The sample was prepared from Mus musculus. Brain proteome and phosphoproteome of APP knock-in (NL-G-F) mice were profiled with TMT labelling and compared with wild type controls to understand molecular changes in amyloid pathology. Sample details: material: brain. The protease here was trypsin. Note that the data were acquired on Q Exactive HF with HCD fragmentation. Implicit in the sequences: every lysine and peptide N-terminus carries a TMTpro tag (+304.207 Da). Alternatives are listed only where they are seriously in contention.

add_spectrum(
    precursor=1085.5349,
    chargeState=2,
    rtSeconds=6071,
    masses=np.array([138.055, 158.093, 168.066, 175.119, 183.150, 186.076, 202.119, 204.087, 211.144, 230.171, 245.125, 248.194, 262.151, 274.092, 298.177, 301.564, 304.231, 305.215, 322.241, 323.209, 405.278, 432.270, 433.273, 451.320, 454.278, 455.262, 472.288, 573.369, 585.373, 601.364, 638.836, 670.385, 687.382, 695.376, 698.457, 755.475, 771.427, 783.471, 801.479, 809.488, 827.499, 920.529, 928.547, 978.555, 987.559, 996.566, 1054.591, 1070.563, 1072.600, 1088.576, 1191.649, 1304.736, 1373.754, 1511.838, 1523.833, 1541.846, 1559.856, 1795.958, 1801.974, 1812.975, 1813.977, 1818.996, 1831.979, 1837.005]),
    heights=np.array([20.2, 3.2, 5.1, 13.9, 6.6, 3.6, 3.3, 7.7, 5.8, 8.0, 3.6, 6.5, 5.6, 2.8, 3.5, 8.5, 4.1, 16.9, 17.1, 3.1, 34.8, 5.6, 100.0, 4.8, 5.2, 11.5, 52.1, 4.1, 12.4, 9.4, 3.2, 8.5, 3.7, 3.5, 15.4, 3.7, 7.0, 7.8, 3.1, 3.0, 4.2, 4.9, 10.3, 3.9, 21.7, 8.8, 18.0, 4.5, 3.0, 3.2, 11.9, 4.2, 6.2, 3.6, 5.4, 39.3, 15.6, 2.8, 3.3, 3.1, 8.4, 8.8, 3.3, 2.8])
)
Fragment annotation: y1 175.119, y2 262.151, y4 472.288, y5 585.373, y6 698.457, y7 827.499, y8 928.547, b1 433.273, b3 601.364, y1-17 158.093, y2-17 245.125, y4-18 454.278, y4-17 455.262, y7-18 809.488, y10-98 1054.591, y11-98 1191.649, y12-98 1304.736, b4-98 670.385, b5-98 783.471, b6-98 920.529, a1 405.278, a3 573.369, LP-28 internal 183.150, LP internal 211.144, PLS internal 298.177, cleaved tag 305.215
Best match: QPAS[Phospho]LHGS[Phospho]TELLPLSR 0.95
Modified residues: phosphorylation on S4 and phosphorylation on S8
Calculated monoisotopic mass: 2169.0557 Da
Precursor error: -0.2 ppm
Protein match: Rab GTPase-binding effector protein 2 (Rabep2, Q91WG2)